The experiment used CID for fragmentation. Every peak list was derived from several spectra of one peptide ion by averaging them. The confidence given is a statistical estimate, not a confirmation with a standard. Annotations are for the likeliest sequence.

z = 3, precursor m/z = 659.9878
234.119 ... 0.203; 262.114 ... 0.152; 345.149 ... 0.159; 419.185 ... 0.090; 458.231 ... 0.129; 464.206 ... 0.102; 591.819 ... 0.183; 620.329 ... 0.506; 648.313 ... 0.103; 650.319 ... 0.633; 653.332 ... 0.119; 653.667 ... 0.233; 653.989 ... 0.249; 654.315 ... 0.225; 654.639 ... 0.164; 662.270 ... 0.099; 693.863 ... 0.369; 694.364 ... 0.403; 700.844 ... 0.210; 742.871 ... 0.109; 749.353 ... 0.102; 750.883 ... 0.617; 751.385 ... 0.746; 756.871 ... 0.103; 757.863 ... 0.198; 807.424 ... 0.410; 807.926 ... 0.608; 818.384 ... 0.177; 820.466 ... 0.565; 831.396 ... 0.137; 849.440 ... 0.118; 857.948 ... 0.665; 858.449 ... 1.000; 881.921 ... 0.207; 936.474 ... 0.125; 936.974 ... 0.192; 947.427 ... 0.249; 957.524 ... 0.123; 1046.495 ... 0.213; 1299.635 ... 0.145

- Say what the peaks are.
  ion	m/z
y11²⁺	650.319
y7	947.427
y8	1046.495
y12²⁺	700.844
y15²⁺	881.921
y13²⁺	757.863
y6	818.384
y11	1299.635
y14²⁺	831.396
b4	464.206
y13-NH3²⁺	749.353
b6-NH3	662.270

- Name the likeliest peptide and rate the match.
  1. TNTFNTPGVVENC[Carbamidomethyl]HFLK (99%)

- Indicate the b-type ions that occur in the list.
  b4.